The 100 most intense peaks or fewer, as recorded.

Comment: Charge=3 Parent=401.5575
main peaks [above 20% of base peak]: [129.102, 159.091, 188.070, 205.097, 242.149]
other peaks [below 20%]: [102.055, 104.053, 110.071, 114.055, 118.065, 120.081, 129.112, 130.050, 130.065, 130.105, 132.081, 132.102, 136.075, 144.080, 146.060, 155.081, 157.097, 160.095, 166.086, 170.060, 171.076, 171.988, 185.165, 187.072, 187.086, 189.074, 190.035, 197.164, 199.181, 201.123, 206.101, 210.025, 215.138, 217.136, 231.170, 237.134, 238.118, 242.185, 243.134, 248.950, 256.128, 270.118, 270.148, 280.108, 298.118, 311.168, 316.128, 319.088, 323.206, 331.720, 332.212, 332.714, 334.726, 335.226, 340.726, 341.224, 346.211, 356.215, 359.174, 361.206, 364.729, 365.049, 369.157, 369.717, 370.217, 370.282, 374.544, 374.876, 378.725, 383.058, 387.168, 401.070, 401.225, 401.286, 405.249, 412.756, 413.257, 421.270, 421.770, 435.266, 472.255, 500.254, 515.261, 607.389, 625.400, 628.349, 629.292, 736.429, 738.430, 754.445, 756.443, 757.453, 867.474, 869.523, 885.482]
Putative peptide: KLKPGTMIEW, probability 99%
Mods: none
Precursor error: -1.9 ppm
Share of listed intensity explained: 27%
Cleavages seen: 6 of 9
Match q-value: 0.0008
Protein's organism: Homo sapiens
Precursor neutral mass: 1201.651 Da
Peak labels: y1 205.10, b2 242.19, b3 370.28, b6 625.40, b7 756.44, b7^2 378.73, b8 869.52, b8^2 435.27, y1-H2O 187.09, y2-H2O 316.13, b6-H2O 607.39, b7-H2O 738.43, b7-H2O^2 369.72, internal-PGT-H2O 238.12, internal-PGT 256.13, internal-PGTM 387.17, internal-PGTMI 500.25, internal-PGTMIE 629.29, Imm-E 102.06, Imm-M 104.05, Imm-W 159.09, Imm-W iso1 160.10, y1 iso1 206.10, b7-H2O^2 iso1 370.22, b7 iso1 757.45

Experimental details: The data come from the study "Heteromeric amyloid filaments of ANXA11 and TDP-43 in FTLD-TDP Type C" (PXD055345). The sample originates from Homo sapiens. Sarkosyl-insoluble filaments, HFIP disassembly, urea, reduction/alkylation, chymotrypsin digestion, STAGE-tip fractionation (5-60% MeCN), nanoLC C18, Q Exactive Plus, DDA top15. Conditions of this sample: material: prefrontal cortex, sarkosyl-insoluble filament extract; clinical group: FTLD-TDP type C; extract: sarkosyl-insoluble, chymotrypsin digest; fraction: 1. The digesting enzyme was chymotrypsin. Mass spectrometer Q Exactive Plus, fragmentation HCD.